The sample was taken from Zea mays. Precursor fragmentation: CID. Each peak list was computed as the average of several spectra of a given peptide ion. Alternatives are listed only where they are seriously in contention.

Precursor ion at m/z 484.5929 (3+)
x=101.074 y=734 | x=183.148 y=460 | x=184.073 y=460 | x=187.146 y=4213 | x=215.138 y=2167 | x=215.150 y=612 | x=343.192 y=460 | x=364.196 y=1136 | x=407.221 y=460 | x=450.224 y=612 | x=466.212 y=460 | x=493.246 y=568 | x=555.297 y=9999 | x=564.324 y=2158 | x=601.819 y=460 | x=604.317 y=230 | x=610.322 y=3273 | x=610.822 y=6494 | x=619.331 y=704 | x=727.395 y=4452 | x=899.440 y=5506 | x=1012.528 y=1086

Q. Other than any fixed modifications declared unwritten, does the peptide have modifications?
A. No reportable modification.

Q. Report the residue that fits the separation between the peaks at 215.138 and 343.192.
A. The residue matching the gap of 128.054 is glutamine (Q), residue mass 128.059.

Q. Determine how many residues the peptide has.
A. 13 residues.

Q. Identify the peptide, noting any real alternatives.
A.
- TLQPLGDYGFGKR - 99%

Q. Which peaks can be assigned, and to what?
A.
564.32 y5
727.40 y6
364.20 y6++
899.44 y8
450.22 y8++
1012.53 y9
555.30 y10++
619.33 y11++
215.14 b2
343.19 b3
610.32 y11-H2O++
610.82 y11-NH3++
187.15 a2
101.07 immonium Q

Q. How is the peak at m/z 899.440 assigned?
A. The m/z 899.440 peak is y8, meaning the last 8 residues (GDYGFGKR), charge 1+.

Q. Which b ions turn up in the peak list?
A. b2 and b3.